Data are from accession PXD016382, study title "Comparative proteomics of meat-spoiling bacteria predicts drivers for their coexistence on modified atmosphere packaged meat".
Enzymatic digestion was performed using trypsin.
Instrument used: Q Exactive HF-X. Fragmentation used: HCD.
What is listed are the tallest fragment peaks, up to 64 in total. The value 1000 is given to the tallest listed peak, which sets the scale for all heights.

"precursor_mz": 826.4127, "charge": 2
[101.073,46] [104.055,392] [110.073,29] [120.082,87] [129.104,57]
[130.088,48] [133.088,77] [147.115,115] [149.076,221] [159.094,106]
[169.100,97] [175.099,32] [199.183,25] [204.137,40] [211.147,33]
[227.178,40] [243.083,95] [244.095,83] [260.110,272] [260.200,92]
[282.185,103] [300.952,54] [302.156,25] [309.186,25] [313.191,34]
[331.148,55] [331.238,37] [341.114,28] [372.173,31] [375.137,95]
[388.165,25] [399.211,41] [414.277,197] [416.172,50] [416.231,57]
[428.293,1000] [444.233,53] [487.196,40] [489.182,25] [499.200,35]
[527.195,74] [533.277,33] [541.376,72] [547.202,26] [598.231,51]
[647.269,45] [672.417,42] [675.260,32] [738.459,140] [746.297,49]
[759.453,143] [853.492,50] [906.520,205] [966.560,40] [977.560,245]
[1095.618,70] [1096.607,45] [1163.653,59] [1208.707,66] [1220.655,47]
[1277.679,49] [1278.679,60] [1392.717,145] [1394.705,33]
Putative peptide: MQN(deam)GGWAFSMIPAIK
Probability correct: 0.99
Alternative assignments: nothing close
Calculated monoisotopic mass: 1650.7898 Da; Precursor mass error: +12.7 ppm; Bonds covered: 13 of 14; Order not fixed by the main ion series: M1-Q2
Assigned peaks: 101.073 (Imm-Q), 104.055 (Imm-M), 120.082 (Imm-F), 129.104 (y1-H2O), 130.088 (y1-NH3), 147.115 (y1), 159.094 (Imm-W), 169.100 (internal-PA), 211.147 (internal-IP), 243.083 (b2-NH3), 244.095 (internal-QN(deam)), 260.110 (b2), 260.200 (y2), 282.185 (internal-IPA), 331.238 (y3), 372.173 (internal-GGWA), 375.137 (b3), 428.293 (y4), 489.182 (b5), 541.376 (y5), 647.269 (a6), 672.417 (y6), 675.260 (b6), 746.297 (b7), 759.453 (y7), 906.520 (y8), 977.560 (y9), 1163.653 (y10), 1220.655 (y11), 1277.679 (y12), 1278.679 (y12 M+1), 1392.717 (y13)